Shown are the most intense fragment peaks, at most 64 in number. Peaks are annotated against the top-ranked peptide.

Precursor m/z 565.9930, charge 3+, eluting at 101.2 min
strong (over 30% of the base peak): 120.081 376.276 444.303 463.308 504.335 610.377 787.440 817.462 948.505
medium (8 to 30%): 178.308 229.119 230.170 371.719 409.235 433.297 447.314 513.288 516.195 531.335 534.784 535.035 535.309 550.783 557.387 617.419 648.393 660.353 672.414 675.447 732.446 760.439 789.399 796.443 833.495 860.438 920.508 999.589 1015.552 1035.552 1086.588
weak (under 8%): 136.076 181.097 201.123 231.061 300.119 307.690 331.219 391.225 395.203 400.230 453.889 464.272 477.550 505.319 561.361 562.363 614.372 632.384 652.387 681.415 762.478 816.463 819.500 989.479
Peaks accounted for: y1 = 376.276 | y2 = 463.308 | y3 = 610.377 | y4 = 681.415 | y5 = 796.443 | b1 = 331.219 | b2 = 444.303 | b3 = 557.387 | b4 = 672.414 | b5 = 787.440 | b7 = 1015.552 | b8 = 1086.588 | immonium F = 120.081 | whole tag = 230.170
Plausible peptides:
#1 [+229.1629]-TLIDDLDAFSK[+229.1629] (prob. 0.99)
Modified residues: a TMT 6/10/11-plex tag on the N-terminus and a TMT 6/10/11-plex tag on K11; Chemical formula: C71[13C]8H128N14[15N]2O24; Error: +4.4 ppm; Intensity explained: 38%; Backbone bonds with an ion: 10 of 10; Order not fixed by the main ion series: none

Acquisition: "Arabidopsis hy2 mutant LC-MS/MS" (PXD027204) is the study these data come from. This sample is of Arabidopsis thaliana origin. Conditions of this sample: strain: Col-4; material: seedlings; genotype: wild type; medium: half-strength Murashige and Skoog, 1% sucrose, agar; fraction: 5. Protease for the digest: trypsin. Acquisition details: instrument Orbitrap Fusion Lumos, fragmentation HCD.